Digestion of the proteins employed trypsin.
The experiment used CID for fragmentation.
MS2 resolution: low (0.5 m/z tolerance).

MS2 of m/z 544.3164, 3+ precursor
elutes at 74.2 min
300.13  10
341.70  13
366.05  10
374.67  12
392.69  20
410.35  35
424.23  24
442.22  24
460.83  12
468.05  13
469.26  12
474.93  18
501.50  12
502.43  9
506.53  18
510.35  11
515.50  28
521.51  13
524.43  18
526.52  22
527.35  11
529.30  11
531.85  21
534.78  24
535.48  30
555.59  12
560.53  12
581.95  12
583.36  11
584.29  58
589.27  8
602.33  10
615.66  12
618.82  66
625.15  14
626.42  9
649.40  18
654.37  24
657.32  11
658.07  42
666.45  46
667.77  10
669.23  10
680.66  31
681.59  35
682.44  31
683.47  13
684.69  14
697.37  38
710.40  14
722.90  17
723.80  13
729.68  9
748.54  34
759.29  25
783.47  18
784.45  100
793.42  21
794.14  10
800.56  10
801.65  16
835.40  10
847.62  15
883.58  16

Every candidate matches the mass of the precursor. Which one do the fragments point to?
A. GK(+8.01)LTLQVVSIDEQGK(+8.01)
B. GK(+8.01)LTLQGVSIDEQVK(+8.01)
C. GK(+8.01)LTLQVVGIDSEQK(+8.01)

Candidate A: GK(+8.01)LTLQVVSIDEQGK(+8.01). b and y ions matched: 18 for A, 6 for B and 11 for C.

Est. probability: 99%
Ion assignments: y5 at 584.29, y6 at 697.37, y7 at 784.45, y7(2+) at 392.69, y8 at 883.58, y8(2+) at 442.22, b5 at 521.51, b6 at 649.40, b7 at 748.54, b8 at 847.62, b8(2+) at 424.23, b9(2+) at 468.05, b10(2+) at 524.43, b11(2+) at 581.95, b13(2+) or y13-H2O(2+) at 710.40